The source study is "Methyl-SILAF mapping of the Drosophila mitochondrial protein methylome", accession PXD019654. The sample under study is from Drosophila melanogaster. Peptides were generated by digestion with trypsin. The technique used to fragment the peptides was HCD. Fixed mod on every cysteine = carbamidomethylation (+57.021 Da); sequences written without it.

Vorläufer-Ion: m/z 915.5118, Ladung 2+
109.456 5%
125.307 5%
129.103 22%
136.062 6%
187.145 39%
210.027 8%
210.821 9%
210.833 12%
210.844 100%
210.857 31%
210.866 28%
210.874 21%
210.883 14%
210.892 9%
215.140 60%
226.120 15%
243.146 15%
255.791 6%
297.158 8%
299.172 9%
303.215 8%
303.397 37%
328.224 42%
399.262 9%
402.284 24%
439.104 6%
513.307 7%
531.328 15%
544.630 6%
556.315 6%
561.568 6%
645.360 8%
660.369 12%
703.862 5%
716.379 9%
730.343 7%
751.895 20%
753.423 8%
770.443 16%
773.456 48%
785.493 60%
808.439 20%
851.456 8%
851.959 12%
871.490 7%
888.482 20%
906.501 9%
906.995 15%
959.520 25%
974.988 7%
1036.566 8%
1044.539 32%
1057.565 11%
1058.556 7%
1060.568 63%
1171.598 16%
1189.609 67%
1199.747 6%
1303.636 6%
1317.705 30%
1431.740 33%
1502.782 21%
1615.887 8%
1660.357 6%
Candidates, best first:
1. TLLANKETADLEEVRK [90%]
Chemical formula: C78H136N22O28; Matched intensity: 57%; Source protein: Heat shock 70 kDa protein cognate 5 (Hsc70-5, P29845); Precursor neutral mass: 1829.009 Da
Interpreted peaks:
  129.103 y1-H2O
  187.145 a2
  215.140 b2
  243.146 internal NK
  299.172 internal LAN
  303.215 y2
  328.224 b3
  399.262 b4
  402.284 y3
  513.307 b5
  531.328 y4
  660.369 y5
  716.379 y12 2+
  751.895 y13 2+
  753.423 b7-NH3
  770.443 b7
  773.456 y6
  808.439 y14 2+
  871.490 b8
  888.482 y7
  906.501 p-H2O 2+
  906.995 p-NH3 2+
  959.520 y8
  1057.565 b10
  1060.568 y9
  1171.598 y10-H2O
  1189.609 y10
  1317.705 y11
  1431.740 y12
  1502.782 y13